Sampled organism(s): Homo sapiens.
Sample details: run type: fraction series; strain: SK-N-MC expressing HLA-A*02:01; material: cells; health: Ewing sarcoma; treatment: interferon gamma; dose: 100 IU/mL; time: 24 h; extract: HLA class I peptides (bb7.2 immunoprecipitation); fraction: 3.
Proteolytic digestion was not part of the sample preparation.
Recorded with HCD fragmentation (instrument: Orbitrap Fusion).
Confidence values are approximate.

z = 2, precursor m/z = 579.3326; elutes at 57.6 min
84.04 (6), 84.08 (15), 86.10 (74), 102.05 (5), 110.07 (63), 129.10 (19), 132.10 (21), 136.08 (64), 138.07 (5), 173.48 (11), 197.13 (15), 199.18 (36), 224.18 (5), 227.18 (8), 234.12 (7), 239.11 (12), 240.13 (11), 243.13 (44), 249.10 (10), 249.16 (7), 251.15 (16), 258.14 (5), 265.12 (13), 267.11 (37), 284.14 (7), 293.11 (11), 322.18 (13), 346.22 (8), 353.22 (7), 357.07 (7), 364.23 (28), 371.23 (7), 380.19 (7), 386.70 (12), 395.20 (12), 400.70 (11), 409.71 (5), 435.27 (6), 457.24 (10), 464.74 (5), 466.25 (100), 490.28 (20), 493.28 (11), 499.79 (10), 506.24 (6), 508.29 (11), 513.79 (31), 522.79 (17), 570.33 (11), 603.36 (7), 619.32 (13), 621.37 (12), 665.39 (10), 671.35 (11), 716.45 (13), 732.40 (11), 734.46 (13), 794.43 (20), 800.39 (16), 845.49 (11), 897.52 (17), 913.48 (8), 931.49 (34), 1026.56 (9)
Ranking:
* LLHEKLYEL [high, 99%]
Modifications: none
Calculated monoisotopic mass: 1156.6492 Da
Mass error: +1.2 ppm
Share of listed intensity explained: 78%
Species: Homo sapiens
Precursor neutral mass: 1156.651 Da
Stretches of unproven order: none
Ions assigned:
84.04 imm. E-H2O
84.08 imm. K-NH3
86.10 imm. L/I
102.05 imm. E
110.07 imm. H
132.10 y1
136.08 imm. Y
199.18 a2
227.18 b2
239.11 int HE-CO
240.13 int EK-H2O
243.13 y2-H2O
249.10 int HE-H2O
251.15 int LH
258.14 int EK
265.12 int YE-CO
267.11 int HE
293.11 int YE
346.22 b3-H2O
353.22 int EKL-H2O
364.23 b3
371.23 int EKL
380.19 int LHE
395.20 int HEK
457.24 y7-H2O^2+
466.25 y7^2+
493.28 b4
508.29 int LHEK
513.79 b8^2+
522.79 y8^2+
570.33 precursor-H2O^2+
603.36 b5-H2O
621.37 b5
665.39 y5
716.45 b6-H2O
734.46 b6
794.43 y6
897.52 b7
913.48 y7-H2O
931.49 y7
1026.56 b8